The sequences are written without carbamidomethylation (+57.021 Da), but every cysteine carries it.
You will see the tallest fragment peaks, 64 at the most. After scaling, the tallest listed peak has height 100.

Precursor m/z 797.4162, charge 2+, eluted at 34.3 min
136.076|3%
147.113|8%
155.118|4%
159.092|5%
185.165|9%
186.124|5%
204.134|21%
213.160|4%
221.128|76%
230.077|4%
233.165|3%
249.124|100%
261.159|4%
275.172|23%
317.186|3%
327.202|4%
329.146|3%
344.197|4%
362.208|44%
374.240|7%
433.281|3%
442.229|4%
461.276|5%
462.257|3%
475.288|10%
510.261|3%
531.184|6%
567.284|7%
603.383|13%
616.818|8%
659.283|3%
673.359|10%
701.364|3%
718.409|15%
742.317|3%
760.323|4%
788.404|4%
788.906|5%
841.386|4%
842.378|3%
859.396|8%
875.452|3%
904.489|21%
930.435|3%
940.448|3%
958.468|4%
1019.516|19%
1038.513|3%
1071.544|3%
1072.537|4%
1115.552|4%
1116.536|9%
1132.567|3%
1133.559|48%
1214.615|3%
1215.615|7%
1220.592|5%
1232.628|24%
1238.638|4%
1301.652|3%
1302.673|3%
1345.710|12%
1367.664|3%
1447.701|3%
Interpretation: TFLVNDWN[Deamidated]KTVAGK 0.99
Mods: deamidation on N8; Elemental formula: C73H112N18O22; Monoisotopic mass: 1592.8199 Da; Share of listed intensity explained: 87%; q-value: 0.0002; Protein match: Secretion system C-terminal sorting domain-containing protein (Fjoh_2150, A5FHZ4); Protein's organism: Flavobacterium johnsoniae; Neutral mass: 1592.818 Da
Explained peaks:
* 147.11 = y1
* 159.09 = imm W
* 185.17 = int. LV-28
* 186.12 = y2-18
* 204.13 = y2
* 213.16 = int. LV
* 221.13 = a2
* 230.08 = int. ND
* 233.17 = int. FL-28
* 249.12 = b2
* 261.16 = int. FL
* 275.17 = y3
* 327.20 = int. LVN
* 329.15 = int. VND
* 344.20 = b3-18
* 362.21 = b3
* 374.24 = y4
* 433.28 = a4
* 442.23 = int. LVND
* 461.28 = b4
* 475.29 = y5
* 510.26 = y9^2
* 531.18 = int. NDWN[Deamidated]
* 567.28 = y10^2
* 603.38 = y6
* 616.82 = y11^2
* 673.36 = y12^2
* 718.41 = y7
* 788.91 = prec-17^2
* 859.40 = b7-17
* 904.49 = y8
* 1019.52 = y9
* 1115.55 = y10-18
* 1116.54 = y10-17
* 1133.56 = y10
* 1214.62 = y11-18
* 1220.59 = b10
* 1232.63 = y11
* 1301.65 = b11-18
* 1345.71 = y12

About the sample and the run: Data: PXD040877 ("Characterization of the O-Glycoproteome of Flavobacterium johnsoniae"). The sample under study is from Flavobacterium johnsoniae UW101. The sample: strain: UW101; extract: SDS-PAGE gel bands, trypsin digest. Peptides were generated by digestion with trypsin. Source instrument: Orbitrap Fusion Lumos.